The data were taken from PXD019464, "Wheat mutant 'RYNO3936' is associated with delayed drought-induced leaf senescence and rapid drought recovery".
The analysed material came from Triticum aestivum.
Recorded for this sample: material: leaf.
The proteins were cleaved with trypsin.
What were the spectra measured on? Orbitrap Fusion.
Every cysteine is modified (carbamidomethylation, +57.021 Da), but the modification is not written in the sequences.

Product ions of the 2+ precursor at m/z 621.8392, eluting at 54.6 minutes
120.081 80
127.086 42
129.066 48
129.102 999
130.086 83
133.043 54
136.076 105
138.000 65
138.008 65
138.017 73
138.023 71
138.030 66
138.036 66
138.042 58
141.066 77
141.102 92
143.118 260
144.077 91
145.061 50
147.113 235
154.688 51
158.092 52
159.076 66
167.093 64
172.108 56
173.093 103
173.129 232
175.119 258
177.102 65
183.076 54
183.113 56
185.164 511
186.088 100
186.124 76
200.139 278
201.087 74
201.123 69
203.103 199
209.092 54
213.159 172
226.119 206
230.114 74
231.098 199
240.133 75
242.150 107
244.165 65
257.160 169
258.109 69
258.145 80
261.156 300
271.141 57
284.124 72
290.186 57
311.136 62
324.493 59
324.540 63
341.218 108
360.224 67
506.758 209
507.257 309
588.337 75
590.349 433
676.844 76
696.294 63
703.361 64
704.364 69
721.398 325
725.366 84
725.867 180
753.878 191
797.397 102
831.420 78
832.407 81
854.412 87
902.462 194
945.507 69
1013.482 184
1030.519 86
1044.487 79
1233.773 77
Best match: VLQAQDDLVNK (99%)
Monoisotopic mass: 1241.6616 Da
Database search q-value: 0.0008
Stretches of unproven order: V1-L2, D7-L8
Peak annotations: {"129.102": "y1-H2O", "130.086": "y1-NH3", "147.113": "y1", "185.164": "a2", "213.159": "b2", "261.156": "y2", "341.218": "b3", "360.224": "y3", "506.758": "y9-H2O^2", "588.337": "y5", "703.361": "y6", "831.420": "y7", "902.462": "y8", "1013.482": "y9-NH3", "1030.519": "y9"}